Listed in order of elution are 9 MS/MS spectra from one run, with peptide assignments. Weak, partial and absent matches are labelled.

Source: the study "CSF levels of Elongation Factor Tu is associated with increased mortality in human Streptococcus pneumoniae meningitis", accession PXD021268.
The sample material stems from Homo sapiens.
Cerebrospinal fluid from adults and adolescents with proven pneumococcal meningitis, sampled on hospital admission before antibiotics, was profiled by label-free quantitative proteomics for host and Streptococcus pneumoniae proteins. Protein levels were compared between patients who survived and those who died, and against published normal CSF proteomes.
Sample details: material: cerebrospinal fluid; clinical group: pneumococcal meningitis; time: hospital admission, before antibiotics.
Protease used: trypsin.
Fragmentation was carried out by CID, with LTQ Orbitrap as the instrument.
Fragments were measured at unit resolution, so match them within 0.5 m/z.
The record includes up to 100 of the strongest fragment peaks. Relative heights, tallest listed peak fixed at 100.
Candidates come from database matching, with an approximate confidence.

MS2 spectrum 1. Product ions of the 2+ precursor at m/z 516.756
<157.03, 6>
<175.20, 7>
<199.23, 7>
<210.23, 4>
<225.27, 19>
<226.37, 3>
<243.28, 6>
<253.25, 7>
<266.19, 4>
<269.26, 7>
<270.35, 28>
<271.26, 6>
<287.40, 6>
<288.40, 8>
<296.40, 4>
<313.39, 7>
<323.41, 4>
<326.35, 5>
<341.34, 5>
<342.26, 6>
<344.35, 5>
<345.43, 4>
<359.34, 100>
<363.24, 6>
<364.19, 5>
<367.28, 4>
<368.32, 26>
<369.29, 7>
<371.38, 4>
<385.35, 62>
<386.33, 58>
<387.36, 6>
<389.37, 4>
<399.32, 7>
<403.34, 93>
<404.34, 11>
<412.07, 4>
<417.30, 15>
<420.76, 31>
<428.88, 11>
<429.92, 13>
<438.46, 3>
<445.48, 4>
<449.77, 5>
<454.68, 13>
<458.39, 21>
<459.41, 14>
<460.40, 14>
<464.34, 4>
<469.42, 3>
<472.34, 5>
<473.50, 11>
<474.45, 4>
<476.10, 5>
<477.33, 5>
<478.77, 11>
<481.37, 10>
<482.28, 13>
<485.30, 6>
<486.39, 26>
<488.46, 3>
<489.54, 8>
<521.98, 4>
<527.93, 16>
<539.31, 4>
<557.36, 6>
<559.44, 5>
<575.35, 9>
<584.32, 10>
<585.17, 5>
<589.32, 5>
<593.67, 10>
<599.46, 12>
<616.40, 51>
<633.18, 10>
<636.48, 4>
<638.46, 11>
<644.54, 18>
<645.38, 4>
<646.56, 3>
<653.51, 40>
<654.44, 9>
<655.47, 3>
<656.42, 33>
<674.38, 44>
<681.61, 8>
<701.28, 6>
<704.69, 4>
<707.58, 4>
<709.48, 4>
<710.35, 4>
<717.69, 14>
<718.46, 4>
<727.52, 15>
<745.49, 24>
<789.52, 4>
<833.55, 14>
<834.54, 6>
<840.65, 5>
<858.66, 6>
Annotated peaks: 175.20 = y1 +R | 288.40 = y2 +L | 417.30 = y3 +E | 674.38 = y5 +AE[+57.0215] | 460.40 = y8++ +SAS | 359.34 = b4 | 616.40 = b6 +AE[+57.0215] | 745.49 = b7 +E | 270.35 = y2-H2O | 399.32 = y3-H2O | 341.34 = b4-H2O | 727.52 = b7-H2O
Sequence: ISASAE[+57.0215]ELR [0.50]; else something unlisted [0.50]

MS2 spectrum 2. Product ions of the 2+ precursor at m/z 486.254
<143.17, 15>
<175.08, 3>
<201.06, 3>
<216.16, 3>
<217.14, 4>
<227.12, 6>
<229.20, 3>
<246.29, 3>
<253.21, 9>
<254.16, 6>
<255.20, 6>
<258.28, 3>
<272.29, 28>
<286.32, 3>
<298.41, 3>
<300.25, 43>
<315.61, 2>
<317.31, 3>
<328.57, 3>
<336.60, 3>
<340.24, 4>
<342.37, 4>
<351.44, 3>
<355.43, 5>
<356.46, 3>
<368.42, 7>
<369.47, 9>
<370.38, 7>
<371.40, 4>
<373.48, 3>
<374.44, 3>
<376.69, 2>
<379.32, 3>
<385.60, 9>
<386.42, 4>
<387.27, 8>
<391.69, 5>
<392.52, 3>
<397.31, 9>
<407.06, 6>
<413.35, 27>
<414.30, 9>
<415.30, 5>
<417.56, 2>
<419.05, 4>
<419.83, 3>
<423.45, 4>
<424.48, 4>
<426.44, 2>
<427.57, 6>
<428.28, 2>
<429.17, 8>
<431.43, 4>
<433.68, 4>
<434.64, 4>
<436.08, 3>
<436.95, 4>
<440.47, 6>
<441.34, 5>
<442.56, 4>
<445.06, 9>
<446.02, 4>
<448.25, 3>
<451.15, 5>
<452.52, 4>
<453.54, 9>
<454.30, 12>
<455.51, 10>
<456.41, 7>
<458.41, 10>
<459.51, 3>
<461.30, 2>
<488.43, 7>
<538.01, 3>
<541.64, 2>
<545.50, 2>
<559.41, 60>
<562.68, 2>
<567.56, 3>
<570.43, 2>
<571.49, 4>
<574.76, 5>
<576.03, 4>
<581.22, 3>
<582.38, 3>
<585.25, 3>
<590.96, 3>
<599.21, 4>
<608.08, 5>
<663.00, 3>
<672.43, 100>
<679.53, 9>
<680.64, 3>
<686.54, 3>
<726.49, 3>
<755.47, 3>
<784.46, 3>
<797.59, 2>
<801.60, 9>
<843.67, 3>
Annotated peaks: no assignments
Sequence: unknown

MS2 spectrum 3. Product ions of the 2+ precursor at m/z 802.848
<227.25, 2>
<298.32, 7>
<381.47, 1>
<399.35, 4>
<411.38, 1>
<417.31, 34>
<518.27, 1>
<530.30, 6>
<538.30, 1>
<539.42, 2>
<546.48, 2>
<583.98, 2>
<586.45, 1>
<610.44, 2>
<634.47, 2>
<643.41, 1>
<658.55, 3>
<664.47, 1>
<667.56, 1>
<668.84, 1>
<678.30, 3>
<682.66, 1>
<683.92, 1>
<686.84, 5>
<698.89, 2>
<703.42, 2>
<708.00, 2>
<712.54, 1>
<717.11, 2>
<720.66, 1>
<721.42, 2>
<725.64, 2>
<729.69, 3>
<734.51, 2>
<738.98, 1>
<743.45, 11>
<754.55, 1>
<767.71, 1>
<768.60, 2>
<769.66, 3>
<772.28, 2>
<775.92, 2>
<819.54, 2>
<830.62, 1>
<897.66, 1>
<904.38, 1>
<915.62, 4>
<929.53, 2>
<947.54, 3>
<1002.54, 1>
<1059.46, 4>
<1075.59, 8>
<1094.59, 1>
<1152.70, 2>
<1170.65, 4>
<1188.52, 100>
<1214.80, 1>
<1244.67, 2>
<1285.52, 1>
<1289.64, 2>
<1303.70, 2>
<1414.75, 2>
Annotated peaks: 530.30 = y5 | 658.55 = y6 +K | 915.62 = y8 +EQ | 1059.46 = y10 +GS | 947.54 = b9 | 1075.59 = b10 +K | 743.45 = b14++ | 769.66 = y7-NH3 | 929.53 = b9-H2O | 417.31 = y4 or b4 | 1188.52 = y11 or b11
Sequence: ATEDEGSEQKIPEAT [0.99]
Theoretical neutral mass: 1603.7213 Da | Backbone bonds with an ion: 5 of 14 | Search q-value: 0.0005 | Residues the ladder does not order: A1-E5, G6-S7, E8-Q9, I11-A14

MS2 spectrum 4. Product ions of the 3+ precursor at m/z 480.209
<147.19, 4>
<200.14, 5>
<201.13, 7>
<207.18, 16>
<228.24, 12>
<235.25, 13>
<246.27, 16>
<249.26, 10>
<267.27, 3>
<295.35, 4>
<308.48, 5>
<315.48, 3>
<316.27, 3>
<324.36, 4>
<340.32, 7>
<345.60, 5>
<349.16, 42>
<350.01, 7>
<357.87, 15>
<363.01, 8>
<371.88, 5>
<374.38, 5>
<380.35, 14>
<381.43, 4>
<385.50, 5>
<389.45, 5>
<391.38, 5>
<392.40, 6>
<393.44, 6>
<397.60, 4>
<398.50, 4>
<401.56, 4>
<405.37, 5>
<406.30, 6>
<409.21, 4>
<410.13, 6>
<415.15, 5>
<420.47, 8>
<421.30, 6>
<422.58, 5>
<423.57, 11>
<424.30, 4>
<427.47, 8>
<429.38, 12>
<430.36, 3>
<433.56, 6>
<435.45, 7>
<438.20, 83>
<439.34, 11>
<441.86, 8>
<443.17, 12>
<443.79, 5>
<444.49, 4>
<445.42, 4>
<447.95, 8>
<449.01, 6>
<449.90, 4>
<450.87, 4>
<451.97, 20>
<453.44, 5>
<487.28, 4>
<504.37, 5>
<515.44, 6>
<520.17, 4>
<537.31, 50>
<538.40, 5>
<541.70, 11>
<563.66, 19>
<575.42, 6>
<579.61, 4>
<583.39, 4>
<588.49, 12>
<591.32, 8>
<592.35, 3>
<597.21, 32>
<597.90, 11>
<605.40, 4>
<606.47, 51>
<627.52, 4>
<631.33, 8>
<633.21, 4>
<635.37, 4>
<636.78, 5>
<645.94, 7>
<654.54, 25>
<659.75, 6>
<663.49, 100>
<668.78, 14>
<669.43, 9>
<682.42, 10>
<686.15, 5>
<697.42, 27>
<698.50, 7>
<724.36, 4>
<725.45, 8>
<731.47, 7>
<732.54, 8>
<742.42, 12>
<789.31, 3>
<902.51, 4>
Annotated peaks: 147.19 = y1 +K | 438.20 = y4 +GM[+15.9949]S | 537.31 = y5 +V | 697.42 = y6 +C[+57.0215] | 349.16 = y6++ | 541.70 = y9++ +HTF | 606.47 = y10++ +E | 663.49 = y11++ +N | 228.24 = b2 +LN | 742.42 = b6 | 902.51 = b7 +C[+57.0215] | 451.97 = b7++ | 654.54 = y11-H2O++ | 439.34 = y4 isotope | 538.40 = y5 isotope | 698.50 = y6 isotope
Sequence: LNEHTFC[+57.0215]VGM[+15.9949]SK [0.99]
Theoretical neutral mass: 1437.6381 Da | Backbone bonds with an ion: 7 of 11 | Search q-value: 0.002 | Residues the ladder does not order: H4-F6, G9-S11

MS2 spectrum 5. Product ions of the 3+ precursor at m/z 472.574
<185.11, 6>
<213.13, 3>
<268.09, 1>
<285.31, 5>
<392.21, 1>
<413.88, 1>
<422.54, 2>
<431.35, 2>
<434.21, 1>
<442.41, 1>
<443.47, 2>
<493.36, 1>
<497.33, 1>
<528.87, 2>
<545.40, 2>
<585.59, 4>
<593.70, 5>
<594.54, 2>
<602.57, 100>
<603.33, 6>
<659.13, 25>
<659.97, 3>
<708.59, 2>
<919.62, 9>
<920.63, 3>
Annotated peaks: 919.62 = y8 | 602.57 = y10++ +FH | 659.13 = y11++ +L | 213.13 = b2 +VL | 185.11 = a2 | 920.63 = y8 isotope
Sequence: VLFHPNYNINGK [0.99]
Theoretical neutral mass: 1414.7357 Da | Backbone bonds with an ion: 3 of 11 | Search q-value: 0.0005 | Residues the ladder does not order: F3-H4, P5-K12

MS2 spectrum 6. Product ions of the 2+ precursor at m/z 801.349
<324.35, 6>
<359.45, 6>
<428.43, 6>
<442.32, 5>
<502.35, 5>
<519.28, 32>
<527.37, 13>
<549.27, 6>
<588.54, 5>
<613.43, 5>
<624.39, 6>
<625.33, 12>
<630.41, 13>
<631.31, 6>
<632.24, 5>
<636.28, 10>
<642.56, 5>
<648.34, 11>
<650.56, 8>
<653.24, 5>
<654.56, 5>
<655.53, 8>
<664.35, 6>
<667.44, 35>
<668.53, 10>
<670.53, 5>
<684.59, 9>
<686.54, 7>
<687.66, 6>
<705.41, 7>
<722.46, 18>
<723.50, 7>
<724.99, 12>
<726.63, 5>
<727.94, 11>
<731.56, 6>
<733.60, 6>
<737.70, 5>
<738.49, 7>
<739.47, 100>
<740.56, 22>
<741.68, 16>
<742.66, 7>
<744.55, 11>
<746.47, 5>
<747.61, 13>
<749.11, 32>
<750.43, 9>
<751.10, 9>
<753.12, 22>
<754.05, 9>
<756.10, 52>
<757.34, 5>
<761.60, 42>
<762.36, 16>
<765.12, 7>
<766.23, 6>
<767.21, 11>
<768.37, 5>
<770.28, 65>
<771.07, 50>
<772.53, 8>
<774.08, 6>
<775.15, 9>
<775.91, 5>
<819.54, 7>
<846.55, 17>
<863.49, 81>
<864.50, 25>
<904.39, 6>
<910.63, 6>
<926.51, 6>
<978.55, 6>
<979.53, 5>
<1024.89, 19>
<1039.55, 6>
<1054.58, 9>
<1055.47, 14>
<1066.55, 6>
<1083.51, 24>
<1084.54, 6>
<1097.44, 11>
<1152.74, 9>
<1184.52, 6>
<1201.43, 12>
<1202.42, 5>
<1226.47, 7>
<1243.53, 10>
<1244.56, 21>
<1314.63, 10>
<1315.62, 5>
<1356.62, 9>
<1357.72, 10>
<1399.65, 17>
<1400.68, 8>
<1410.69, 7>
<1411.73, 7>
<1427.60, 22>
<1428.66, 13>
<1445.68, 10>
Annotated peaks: no assignments
Sequence: no confident match

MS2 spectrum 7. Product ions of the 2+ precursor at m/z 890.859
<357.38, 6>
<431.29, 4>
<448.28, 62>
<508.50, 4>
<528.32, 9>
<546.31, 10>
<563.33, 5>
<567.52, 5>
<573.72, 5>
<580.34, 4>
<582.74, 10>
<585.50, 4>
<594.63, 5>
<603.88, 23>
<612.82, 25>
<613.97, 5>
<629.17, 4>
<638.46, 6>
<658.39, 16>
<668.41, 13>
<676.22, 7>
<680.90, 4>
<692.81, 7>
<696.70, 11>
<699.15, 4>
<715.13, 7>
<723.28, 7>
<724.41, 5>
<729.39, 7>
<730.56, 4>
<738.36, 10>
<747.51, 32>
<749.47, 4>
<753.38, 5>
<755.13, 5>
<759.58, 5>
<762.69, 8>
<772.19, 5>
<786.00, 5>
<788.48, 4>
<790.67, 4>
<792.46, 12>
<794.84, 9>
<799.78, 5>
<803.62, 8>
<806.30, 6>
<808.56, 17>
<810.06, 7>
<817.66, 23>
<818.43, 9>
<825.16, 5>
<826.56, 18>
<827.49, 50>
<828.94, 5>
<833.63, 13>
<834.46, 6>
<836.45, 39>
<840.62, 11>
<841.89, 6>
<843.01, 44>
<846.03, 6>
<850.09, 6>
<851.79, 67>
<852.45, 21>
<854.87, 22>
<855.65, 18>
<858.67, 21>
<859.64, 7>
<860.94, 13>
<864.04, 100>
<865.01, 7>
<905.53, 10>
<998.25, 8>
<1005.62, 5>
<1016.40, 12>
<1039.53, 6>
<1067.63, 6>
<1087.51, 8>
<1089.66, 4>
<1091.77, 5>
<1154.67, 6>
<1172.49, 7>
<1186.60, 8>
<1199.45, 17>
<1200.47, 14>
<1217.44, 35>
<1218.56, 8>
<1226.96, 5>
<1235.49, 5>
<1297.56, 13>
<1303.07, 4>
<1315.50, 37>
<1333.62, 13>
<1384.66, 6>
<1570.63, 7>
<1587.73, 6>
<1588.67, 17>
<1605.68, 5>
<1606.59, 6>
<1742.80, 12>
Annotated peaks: no assignments
Sequence: unidentified

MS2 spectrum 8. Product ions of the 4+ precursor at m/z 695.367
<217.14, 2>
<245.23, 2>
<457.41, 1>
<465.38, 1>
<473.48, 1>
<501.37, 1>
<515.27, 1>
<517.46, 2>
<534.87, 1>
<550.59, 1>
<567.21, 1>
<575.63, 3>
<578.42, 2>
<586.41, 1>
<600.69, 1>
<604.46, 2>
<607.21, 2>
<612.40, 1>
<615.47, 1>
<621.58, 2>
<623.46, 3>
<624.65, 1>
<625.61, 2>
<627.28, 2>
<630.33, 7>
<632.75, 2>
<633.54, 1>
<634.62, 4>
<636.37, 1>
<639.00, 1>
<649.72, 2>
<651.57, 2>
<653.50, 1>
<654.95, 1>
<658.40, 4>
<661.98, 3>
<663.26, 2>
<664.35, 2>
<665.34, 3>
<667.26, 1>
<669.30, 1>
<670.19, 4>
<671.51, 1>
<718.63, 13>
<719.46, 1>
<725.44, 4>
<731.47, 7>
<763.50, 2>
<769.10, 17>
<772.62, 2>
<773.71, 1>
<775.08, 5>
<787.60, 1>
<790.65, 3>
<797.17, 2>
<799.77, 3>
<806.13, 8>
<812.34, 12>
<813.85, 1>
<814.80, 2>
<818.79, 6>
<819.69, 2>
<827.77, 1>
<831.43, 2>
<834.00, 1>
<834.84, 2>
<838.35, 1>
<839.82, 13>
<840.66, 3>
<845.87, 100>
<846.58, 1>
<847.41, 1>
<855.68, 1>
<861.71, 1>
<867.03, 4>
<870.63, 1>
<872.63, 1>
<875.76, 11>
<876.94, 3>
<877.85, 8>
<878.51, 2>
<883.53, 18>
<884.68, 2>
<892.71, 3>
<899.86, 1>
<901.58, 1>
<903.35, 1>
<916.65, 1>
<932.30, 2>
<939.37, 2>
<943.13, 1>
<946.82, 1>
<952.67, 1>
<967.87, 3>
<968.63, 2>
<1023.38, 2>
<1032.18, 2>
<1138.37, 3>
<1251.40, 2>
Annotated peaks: 623.46 = y5 | 604.46 = y9++ | 661.98 = y10++ +D | 718.63 = y11++ +I | 775.08 = y12++ +I | 818.79 = y13++ +S | 875.76 = y14++ +N | 967.87 = y16++ +AL | 769.10 = y19+++ +LEK | 845.87 = y21+++ +TE | 883.53 = y22+++ +L | 839.82 = y21-H2O+++ or y21-NH3+++ | 624.65 = y5 isotope
Sequence: MLTELEKALNSIIDVYH[+57.0215]KYSLIK [0.40]; else MLTELEKALNSIID[+57.0215]VYHKYSLIK [0.15]; else MLTELEKALNSIIDVYHK[+57.0215]YSLIK [0.15]; else something unlisted [0.30]
Localization is not certain.

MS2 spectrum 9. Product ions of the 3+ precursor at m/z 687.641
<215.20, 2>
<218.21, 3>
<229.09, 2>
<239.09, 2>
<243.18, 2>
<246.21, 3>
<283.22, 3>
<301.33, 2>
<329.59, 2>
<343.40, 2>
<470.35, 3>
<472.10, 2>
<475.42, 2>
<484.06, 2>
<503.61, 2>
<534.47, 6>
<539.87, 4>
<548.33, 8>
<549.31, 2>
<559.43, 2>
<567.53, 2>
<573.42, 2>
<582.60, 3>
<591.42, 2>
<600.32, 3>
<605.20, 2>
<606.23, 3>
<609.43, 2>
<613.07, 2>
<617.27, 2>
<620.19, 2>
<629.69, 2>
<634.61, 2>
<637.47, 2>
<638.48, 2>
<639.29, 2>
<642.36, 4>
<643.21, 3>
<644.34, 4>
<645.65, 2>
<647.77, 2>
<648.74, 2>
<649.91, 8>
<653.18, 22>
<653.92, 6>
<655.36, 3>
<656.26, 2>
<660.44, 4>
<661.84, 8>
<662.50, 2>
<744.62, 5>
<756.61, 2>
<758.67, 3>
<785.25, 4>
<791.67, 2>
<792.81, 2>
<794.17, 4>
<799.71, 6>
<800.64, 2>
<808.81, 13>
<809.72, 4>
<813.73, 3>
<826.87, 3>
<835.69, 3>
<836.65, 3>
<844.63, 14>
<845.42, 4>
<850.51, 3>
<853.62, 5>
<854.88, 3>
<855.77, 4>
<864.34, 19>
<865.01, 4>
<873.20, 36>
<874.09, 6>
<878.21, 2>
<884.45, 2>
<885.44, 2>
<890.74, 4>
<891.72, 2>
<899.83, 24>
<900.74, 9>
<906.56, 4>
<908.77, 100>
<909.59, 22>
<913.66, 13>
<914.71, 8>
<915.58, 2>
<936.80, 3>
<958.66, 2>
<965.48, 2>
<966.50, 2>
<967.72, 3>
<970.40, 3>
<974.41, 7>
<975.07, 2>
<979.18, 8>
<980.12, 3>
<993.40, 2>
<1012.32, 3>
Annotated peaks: no assignments
Sequence: unassigned